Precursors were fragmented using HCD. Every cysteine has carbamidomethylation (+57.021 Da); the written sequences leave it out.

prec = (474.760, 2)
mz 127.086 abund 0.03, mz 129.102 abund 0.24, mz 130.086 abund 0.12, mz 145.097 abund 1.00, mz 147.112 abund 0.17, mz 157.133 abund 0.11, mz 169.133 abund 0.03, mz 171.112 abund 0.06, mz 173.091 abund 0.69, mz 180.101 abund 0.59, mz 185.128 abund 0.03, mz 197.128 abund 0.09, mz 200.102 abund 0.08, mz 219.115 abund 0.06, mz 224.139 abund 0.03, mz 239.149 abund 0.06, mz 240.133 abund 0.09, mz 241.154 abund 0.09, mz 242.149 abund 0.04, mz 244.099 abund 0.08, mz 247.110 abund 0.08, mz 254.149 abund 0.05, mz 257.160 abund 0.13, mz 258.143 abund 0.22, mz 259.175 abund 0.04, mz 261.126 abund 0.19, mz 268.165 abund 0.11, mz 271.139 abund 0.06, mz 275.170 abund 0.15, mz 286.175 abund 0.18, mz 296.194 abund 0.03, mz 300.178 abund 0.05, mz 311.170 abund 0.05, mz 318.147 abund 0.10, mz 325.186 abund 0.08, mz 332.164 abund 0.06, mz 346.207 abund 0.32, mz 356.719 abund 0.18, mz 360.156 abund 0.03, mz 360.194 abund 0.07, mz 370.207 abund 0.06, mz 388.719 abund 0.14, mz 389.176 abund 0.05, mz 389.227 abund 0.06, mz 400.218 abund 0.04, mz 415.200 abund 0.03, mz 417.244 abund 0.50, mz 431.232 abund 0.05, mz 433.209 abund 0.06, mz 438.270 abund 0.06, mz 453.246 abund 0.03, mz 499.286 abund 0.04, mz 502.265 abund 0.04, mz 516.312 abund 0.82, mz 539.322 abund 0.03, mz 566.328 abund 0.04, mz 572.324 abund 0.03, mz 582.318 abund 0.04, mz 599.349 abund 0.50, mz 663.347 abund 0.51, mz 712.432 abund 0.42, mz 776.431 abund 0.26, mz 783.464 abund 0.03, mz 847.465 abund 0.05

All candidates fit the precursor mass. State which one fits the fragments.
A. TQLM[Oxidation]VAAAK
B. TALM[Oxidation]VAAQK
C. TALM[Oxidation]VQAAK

Choice B (TALM[Oxidation]VAAQK). Matched b and y ions stand at 2 for A, 12 for B and 10 for C.

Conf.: near certain
Matched peaks: 129.102: y1-H2O+, 130.086: y1-NH3+, 145.097: a2+, 147.112: y1+, 157.133: internal AL-CO, 171.112: internal VA, 173.091: b2+, 185.128: internal AL, 200.102: internal AQ, 219.115: internal M[Oxidation]V-CO, 242.149: internal VAA, 247.110: internal M[Oxidation]V, 257.160: y2-H2O+, 258.143: y2-NH3+, 261.126: internal LM[Oxidation], 268.165: b3-H2O+, 271.139: internal AAQ, 275.170: y2+, 286.175: b3+, 318.147: internal M[Oxidation]VA, 332.164: internal ALM[Oxidation], 346.207: y3+, 356.719: y7-CH4SO++, 360.194: internal LM[Oxidation]V, 370.207: internal VAAQ, 388.719: y7++, 400.218: y4-NH3+, 415.200: b4-H2O+, 417.244: y4+, 431.232: internal ALM[Oxidation]V, 433.209: b4+, 499.286: y5-NH3+, 516.312: y5+, 599.349: y6-CH4SO+, 663.347: y6+, 712.432: y7-CH4SO+, 776.431: y7+, 783.464: y8-CH4SO+, 847.465: y8+